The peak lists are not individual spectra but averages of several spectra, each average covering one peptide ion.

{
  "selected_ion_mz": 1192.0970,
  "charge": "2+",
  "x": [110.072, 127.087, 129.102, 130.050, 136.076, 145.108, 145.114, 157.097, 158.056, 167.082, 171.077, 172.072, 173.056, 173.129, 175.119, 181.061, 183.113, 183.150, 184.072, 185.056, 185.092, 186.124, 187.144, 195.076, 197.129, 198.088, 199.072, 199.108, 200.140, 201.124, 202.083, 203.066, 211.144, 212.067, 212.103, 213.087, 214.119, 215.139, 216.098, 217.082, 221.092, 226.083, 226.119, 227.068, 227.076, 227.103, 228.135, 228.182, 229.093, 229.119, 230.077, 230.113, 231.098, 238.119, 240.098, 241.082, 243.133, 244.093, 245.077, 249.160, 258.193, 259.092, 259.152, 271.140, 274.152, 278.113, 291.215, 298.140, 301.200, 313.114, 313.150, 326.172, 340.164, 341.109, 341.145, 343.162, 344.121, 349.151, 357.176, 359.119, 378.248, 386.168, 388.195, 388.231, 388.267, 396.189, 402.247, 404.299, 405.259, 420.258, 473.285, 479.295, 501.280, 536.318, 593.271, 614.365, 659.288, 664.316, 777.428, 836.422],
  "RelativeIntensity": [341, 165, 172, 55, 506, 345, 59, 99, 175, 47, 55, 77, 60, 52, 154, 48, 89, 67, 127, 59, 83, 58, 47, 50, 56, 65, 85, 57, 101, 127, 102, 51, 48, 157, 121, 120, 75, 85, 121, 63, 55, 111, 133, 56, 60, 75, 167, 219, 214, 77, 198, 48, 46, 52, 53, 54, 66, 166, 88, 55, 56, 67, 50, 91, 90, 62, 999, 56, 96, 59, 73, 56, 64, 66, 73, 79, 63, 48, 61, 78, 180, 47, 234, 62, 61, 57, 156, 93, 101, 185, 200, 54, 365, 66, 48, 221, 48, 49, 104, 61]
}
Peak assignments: y1 +K[iTRAQ4plex] 291.215; y2 +S 378.248; y3 +T 479.295; y6 +ENN 836.422; b1 +[iTRAQ4plex]-E 274.152; b2 +N 388.195; b3 +I 501.280; b4 +L 614.365; b5 +Y 777.428; a3 473.285; internal-NDE-H2O 341.109; internal-NDE 359.119; Imm-Y 136.076; cleaved tag 145.108
First choice: [iTRAQ4plex]-ENILYIIEEGNDENNTSK[iTRAQ4plex] [almost certain]
Modified residues: an iTRAQ 4-plex tag on the N-terminus and an iTRAQ 4-plex tag on K18
Elemental formula: C96[13C]6H163N25[15N]2O38
Theoretical neutral mass: 2382.1794 Da
Share of listed intensity explained: 32%
Order not shown by the fragments: I6-D12, E13-N15

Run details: The sample was obtained from Plasmodium falciparum. Note that fragmentation was by HCD.